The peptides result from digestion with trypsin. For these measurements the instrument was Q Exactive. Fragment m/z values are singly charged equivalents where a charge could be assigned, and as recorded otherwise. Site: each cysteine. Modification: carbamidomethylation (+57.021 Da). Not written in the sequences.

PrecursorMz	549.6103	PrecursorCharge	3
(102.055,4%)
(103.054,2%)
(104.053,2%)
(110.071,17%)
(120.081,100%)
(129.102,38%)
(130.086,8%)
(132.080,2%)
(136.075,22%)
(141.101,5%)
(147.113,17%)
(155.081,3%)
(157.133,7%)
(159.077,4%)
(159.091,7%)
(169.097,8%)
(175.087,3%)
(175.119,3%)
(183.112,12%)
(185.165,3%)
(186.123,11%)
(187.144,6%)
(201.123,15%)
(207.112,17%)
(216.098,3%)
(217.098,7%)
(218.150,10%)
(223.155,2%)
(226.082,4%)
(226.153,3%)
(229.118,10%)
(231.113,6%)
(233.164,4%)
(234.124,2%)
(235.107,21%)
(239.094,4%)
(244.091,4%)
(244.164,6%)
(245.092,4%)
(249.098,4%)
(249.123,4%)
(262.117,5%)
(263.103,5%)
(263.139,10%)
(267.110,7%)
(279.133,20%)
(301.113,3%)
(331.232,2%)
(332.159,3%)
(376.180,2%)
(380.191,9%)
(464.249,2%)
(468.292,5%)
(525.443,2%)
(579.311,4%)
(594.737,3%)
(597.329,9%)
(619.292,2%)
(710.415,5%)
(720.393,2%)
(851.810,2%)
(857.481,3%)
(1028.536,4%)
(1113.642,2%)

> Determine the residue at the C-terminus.
It is lysine (K).

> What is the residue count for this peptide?
The peptide is 14 residues long.

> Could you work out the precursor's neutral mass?
(m/z − 1.00728) × 3 = 1645.809 Da.

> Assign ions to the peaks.
y1 +K = 147.113, y2 +A = 218.150, y3 +I = 331.232, y4 +H = 468.292, y5 +E = 597.329, y6 +I = 710.415, y7 +F = 857.481, y9 +GN = 1028.536, y10^2 +E = 579.311, b2 +LD = 229.118, b3 +F = 376.180, y1-H2O = 129.102, y1-NH3 = 130.086, a2 = 201.123, int NE-CO = 216.098, int NE-H2O = 226.082, int FN-CO = 234.124, int DF-CO = 235.107, int NE = 244.091, int EH-H2O = 249.098, int FN = 262.117, int DF = 263.103, int EH = 267.110, int NEG = 301.113, int IEH = 380.191, E immonium = 102.055, H immonium = 110.071, F immonium = 120.081

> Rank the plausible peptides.
LDFNEGNFIEHIAK, 0.99

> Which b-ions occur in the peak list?
b2 and b3.

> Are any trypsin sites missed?
Missed sites: 0.

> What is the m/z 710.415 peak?
m/z 710.415 corresponds to y6, i.e. the last 6 residues (IEHIAK), charge 1+.